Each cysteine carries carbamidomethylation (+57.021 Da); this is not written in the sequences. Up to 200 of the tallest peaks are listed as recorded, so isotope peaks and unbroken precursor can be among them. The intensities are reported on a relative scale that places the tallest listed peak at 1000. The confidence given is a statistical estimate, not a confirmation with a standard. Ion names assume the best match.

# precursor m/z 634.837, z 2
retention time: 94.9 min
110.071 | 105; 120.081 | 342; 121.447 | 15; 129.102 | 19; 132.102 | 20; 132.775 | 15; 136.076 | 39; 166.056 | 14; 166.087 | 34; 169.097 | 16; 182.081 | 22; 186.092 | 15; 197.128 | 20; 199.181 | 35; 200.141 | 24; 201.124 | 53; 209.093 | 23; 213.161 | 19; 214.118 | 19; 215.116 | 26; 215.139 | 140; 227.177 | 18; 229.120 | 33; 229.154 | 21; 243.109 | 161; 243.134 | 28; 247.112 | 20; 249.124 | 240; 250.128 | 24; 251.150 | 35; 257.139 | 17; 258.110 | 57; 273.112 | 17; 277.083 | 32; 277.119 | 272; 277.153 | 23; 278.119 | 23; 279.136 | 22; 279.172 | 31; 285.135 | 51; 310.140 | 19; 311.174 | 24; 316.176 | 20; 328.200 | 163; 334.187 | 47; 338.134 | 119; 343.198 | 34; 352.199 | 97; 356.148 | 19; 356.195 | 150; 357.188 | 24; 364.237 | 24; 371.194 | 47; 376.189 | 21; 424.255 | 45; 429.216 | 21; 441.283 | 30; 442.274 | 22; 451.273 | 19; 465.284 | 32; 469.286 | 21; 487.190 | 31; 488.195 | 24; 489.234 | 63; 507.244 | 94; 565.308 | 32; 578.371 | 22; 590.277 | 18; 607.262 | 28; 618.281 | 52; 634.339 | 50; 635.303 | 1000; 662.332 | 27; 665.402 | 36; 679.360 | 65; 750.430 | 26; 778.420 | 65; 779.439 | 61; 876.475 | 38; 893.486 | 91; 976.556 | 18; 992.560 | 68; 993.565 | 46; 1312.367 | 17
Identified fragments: 215.139 y(2), 352.199 y(3), 465.284 y(4), 578.371 y(5), 665.402 y(6), 779.439 y(7), 893.486 y(8), 992.560 y(9), 277.119 b(2), 376.189 b(3), 197.128 y(2)-H2O, 334.187 y(3)-H2O, 876.475 y(8)-NH3, 249.124 a(2), 364.237 int LLH, 110.071 imm. H, 120.081 imm. F, 250.128 a(2) isotope, 993.565 y(9) isotope
Proposed peptides:
1. FEVNNSLLHPV 99%
Mods: none; Elemental formula: C58H89N15O17; Monoisotopic mass: 1267.6561 Da; Share of listed intensity explained: 34%; Bond coverage: 8 of 10; Taxon: Danio rerio; Cleavage: one end was not made by the enzyme

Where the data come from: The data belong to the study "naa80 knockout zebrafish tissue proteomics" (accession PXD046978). Species sampled: Danio rerio. Sample details: material: gut; genotype: wild type. Protease: trypsin. Data were collected with HCD fragmentation on Orbitrap Exploris 480.